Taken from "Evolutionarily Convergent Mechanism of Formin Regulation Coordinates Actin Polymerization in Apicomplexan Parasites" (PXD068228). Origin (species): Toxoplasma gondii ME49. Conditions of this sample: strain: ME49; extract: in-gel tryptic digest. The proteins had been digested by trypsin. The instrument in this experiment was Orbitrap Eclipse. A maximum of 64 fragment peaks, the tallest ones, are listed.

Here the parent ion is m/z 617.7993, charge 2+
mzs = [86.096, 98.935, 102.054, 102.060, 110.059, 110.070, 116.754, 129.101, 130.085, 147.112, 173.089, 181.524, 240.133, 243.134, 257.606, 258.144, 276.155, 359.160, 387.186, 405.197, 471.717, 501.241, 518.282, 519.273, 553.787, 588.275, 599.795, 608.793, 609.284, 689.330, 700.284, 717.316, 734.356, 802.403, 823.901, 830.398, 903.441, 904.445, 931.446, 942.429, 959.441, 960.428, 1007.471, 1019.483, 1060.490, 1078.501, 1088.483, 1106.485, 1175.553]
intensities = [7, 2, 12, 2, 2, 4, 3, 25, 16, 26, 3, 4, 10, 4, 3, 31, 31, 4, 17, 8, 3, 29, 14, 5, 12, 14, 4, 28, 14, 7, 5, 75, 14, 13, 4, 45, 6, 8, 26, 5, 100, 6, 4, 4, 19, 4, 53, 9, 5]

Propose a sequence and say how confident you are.
#1 RASADSELEEK | 99%

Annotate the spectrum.
Imm-L/I 86.096, Imm-E 102.054, y(1)-H2O 129.101, y(1)-NH3 130.085, y(1) 147.112, internal EL 243.134, y(2)-H2O 258.144, y(2) 276.155, b(7)²⁺ 359.160, y(3)-H2O 387.186, y(3) 405.197, b(5) 501.241, y(4) 518.282, b(6) 588.275, precursor-H2O²⁺ 608.793, precursor-NH3²⁺ 609.284, b(7)-NH3 700.284, b(7) 717.316, y(6) 734.356, a(8) 802.403, b(8) 830.398, a(9) 931.446, b(9) 959.441, a(10) 1060.490, b(10) 1088.483

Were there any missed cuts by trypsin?
The missed-cleavage count is 1, with no cut after R1.